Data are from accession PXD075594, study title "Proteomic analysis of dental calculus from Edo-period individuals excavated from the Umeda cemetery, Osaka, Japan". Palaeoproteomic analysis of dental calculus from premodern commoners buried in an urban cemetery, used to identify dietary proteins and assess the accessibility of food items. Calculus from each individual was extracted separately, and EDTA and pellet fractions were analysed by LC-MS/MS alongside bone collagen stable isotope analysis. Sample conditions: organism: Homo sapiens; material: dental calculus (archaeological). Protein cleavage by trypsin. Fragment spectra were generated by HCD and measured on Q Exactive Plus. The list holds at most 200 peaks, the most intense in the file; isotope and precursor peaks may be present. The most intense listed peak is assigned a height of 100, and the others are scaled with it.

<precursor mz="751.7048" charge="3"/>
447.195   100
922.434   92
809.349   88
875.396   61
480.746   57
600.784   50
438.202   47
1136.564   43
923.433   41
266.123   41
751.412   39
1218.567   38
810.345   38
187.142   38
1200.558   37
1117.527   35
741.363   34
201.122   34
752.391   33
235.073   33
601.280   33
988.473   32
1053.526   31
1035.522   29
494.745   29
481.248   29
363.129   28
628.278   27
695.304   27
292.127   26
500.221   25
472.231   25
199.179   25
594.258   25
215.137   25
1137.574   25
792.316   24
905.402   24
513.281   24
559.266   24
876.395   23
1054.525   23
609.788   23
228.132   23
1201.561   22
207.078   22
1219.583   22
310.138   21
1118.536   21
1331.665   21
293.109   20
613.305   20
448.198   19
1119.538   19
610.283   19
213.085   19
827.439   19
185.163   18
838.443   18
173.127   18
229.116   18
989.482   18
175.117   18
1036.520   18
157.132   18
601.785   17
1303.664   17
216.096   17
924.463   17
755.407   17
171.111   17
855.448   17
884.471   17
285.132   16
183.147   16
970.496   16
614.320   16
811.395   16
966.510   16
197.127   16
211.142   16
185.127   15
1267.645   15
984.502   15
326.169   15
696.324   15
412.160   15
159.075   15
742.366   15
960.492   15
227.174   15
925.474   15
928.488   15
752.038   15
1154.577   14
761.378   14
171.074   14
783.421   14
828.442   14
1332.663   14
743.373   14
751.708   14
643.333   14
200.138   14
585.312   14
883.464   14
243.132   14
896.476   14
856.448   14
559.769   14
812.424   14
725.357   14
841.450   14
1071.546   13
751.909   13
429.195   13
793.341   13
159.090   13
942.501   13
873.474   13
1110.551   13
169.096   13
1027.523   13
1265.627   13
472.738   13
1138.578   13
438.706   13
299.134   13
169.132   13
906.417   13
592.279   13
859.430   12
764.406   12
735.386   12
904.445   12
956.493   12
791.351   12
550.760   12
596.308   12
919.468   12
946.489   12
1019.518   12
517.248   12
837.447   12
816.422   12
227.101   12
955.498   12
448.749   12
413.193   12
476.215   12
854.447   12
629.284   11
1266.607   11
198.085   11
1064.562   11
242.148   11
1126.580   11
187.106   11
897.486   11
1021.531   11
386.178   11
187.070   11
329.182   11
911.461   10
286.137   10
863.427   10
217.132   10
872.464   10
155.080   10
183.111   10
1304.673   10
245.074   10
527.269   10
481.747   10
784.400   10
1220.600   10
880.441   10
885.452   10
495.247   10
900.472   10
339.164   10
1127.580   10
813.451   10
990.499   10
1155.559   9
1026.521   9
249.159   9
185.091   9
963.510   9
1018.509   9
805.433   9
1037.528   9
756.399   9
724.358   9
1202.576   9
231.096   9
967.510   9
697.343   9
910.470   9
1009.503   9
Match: M(ox)SQLERNIETIINTFHQY
Reliability: 0.99
Modified residues: oxidation on M1
Calculated mass: 2252.0896 Da
Error: +1.3 ppm
Explained intensity: 51%
Cleavages seen: 14 of 17
Measured neutral mass: 2252.093 Da
Specificity: one end was not made by the enzyme
Order not fixed by the main ion series: E5-N7, Q17-Y18
Peak annotations: b2-CH4SO 171.074 | internal TI-CO 187.142 | internal TI-H2O 197.127 | internal SQ-H2O 198.085 | internal II-CO 199.179 | internal NI-CO 200.138 | a2 207.078 | internal ET-H2O 213.085 | internal TI 215.137 | internal SQ 216.096 | internal II 227.174 | internal NI 228.132 | internal ET 231.096 | b2 235.073 | internal QL 242.148 | internal LE 243.132 | internal HQ 266.123 | internal FH 285.132 | y2-H2O 292.127 | y2-NH3 293.109 | b3-CH4SO 299.134 | y2 310.138 | internal SQL 329.182 | b3 363.129 | internal TFH 386.178 | internal FHQ 413.193 | b7-H2O 2+ 429.195 | b7 2+ 438.202 | b7 2+ isotope 438.706 | y3 447.195 | y3 isotope 448.198 | b4 476.215 | b8 2+ 494.745 | b8 2+ isotope 495.247 | internal NTFH 500.221 | b9-NH3 2+ 550.760 | b9 2+ 559.266 | b9 2+ isotope 559.769 | y4 594.258 | b10-H2O 2+ 600.784 | b10-H2O 2+ isotope 601.280 | b10-H2O 2+ 2nd isotope 601.785 | b10 2+ 609.788 | y5 695.304 | y6-H2O 791.351 | y6-NH3 792.316 | y6 809.349 | b7-CH4SO 811.395 | b7 875.396 | b7 isotope 876.395 | y14-H2O 2+ 880.441 | y7-NH3 905.402 | y7 922.434 | y7 isotope 923.433 | a8 960.492 | b8 988.473 | b8 isotope 989.482 | y8 1035.522 | y8 isotope 1036.520 | y8 2nd isotope 1037.528 | y17 2+ 1053.526 | b9 1117.527 | b9 isotope 1118.536 | b9 2nd isotope 1119.538 | y9 1136.564 | y9 isotope 1137.574 | y9 2nd isotope 1138.578 | b10-CH4SO 1154.577 | b10-H2O 1200.558 | b10-H2O isotope 1201.561 | b10 1218.567 | y10 1265.627 | a11 1303.664 | a11 isotope 1304.673 | b11 1331.665 | b11 isotope 1332.663